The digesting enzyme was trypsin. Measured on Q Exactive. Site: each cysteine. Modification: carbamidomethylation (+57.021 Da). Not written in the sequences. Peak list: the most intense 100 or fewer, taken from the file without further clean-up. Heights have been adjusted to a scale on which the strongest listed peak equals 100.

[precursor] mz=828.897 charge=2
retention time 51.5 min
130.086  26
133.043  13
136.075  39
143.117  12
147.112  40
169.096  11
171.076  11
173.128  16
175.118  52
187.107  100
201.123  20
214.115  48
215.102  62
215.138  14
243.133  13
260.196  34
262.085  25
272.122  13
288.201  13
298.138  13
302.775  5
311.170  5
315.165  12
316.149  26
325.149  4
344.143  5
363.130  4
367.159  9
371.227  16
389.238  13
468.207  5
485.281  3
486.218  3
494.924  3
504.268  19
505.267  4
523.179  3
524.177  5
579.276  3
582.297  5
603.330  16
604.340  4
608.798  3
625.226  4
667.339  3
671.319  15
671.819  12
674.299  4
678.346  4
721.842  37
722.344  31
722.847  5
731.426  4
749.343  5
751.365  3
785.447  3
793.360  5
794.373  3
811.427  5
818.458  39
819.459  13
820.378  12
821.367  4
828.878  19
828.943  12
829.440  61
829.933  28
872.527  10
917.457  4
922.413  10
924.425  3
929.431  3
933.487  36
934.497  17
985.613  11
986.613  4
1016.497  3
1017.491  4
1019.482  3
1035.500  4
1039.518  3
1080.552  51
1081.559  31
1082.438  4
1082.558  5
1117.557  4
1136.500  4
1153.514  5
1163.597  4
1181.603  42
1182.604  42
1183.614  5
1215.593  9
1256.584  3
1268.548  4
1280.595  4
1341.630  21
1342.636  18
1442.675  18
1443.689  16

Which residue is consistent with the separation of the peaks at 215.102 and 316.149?
For a gap of 101.047, the match is threonine (T), with residue mass 101.048.

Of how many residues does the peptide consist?
Number of residues: 14.

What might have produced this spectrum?
- DVTCTFN[Deamidated]SKVDELK, almost certain

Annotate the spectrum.
mz,ion
147.112,y1
260.196,y2
389.238,y3
504.268,y4
603.330,y5
731.426,y6
818.458,y7
933.487,y8
1080.552,y9
1181.603,y10
1341.630,y11
671.319,y11 2+
1442.675,y12
721.842,y12 2+
215.102,b2
316.149,b3
1153.514,b10
1268.548,b11
130.086,y1-NH3
371.227,y3-H2O
1163.597,y10-H2O
582.297,y10-H2O 2+
298.138,b3-H2O
187.107,a2
820.378,prec-NH3 2+
173.128,VT-CO internal
201.123,VT internal
215.138,EL-CO internal
243.133,EL internal
262.085,TC internal
344.143,VDE internal
363.130,TCT internal
524.177,CTFN[Deamidated] internal
133.043,imm(C(cam))
505.267,y4 isotope
671.819,y11 2+ isotope
722.344,y12 2+ isotope
722.847,y12 2+ 2nd isotope
819.459,y7 isotope
934.497,y8 isotope
1081.559,y9 isotope
1082.558,y9 2nd isotope
1182.604,y10 isotope
1183.614,y10 2nd isotope
1342.636,y11 isotope
1443.689,y12 isotope

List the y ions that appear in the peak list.
y1, y2, y3, y4, y5, y6, y7, y8, y9, y10, y11 and y12.

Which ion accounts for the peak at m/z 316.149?
m/z 316.149 is identified as b3, representing the first 3 residues (DVT), charge 1+.